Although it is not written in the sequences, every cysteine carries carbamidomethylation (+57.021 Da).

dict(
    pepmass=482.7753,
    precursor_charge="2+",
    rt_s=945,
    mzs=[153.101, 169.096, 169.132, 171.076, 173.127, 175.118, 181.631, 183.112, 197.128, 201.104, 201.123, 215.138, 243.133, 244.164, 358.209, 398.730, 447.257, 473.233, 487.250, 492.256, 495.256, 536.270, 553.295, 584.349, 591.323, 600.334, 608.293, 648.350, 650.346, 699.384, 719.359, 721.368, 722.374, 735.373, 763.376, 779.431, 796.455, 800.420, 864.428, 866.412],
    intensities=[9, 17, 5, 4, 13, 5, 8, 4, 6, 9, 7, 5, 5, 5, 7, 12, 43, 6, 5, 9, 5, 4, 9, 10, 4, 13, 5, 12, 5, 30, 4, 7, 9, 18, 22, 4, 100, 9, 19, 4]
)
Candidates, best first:
  APPVIENPK - secure
Modified residues: none
Matched intensity: 53%
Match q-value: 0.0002
From protein: Vacuolar zinc transporter COT1 (COT1, P32798)
Residues: 105-113
Species: Saccharomyces cerevisiae
Precursor neutral mass: 963.536 Da
Specificity: one end was not made by the enzyme
Assignments: 244.164: y2, 358.209: y3, 487.250: y4, 600.334: y5, 796.455: y7, 398.730: y7++, 447.257: y8++, 169.096: b2, 779.431: y7-NH3, 800.420: b8-H2O, 169.132: internal-PV-CO, 197.128: internal-PV, 215.138: internal-IE-CO, 243.133: internal-IE, 553.295: internal-PVIEN, 650.346: internal-PPVIEN

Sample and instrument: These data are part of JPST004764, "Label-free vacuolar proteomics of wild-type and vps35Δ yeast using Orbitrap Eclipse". Taxonomy: Saccharomyces cerevisiae. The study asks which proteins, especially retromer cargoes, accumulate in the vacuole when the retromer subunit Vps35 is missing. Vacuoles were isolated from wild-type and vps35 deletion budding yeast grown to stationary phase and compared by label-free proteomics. Sample details: strain: BY4741; material: isolated vacuoles; genotype: vps35 deletion; time: stationary phase. Peptides were generated by digestion with trypsin. Precursors were fragmented using HCD; instrument: Orbitrap Eclipse.